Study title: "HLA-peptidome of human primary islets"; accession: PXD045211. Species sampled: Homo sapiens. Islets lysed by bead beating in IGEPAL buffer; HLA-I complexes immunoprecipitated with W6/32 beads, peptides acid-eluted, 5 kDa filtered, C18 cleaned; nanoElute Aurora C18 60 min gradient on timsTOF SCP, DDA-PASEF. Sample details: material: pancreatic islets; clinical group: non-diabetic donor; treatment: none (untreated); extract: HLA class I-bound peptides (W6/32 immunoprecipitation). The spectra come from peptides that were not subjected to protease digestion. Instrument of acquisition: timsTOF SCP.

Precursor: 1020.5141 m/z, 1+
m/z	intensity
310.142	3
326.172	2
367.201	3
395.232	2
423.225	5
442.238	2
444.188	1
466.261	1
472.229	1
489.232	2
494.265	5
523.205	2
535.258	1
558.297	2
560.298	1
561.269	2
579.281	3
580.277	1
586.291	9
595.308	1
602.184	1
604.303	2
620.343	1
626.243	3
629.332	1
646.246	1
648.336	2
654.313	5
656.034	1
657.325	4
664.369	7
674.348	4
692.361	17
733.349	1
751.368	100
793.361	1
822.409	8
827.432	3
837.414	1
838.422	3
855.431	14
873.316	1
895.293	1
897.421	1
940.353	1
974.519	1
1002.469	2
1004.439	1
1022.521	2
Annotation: 442.238: y3 +LYF, 654.313: y5 +PD, 751.368: y6 +P, 822.409: y7 +A, 367.201: b4, 579.281: b6 +PD, 692.361: b7 +L, 855.431: b8 +Y, 733.349: y6-H2O, 561.269: b6-H2O, 674.348: b7-H2O, 837.414: b8-H2O, 664.369: a7, 827.432: a8, 310.142: int PPD, 326.172: int PDL, 423.225: int PPDL, 489.232: int PDLY, 586.291: int PPDLY, 580.277: b6 M+1
Best hit: PTAPPDLYF (99%)
PTMs: none; Precursor mass error: +10.2 ppm; Explained intensity: 80%; Bond coverage: 6 of 8; Order taken from the database: P1-T2, P5-D6